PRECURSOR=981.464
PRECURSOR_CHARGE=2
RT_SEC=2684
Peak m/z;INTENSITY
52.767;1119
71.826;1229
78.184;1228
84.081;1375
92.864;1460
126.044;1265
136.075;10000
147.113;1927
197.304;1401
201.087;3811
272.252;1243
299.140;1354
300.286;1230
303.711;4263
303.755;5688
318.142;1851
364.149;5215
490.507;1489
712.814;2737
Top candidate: EAYYPVNDDKNTELYK
Match probability: 60%
Could also be: none
What each peak is: {"imm(K-NH3)": 84.081, "imm(Y)": 136.075, "y1": 147.113, "b2": 201.087, "b3": 364.149}

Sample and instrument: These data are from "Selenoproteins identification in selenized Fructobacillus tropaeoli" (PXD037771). Material from Fructobacillus tropaeoli was analysed. The study examines how the lactic acid bacterium Fructobacillus tropaeoli CRL 2034 makes selenoproteins. Cells were grown with 0 or 5 ppm selenium, and their cell-free extracts were separated by size-exclusion chromatography with selenium detection by ICP-MS. The main selenium peak was then digested and analysed by shotgun proteomics. Conditions of this sample: strain: CRL 2034; material: cell-free extract; medium: MRSf; time: 24 h growth; extract: size-exclusion chromatography selenium peak fraction, trypsin digest. Digested with trypsin. Recorded with HCD fragmentation (instrument: Q Exactive HF).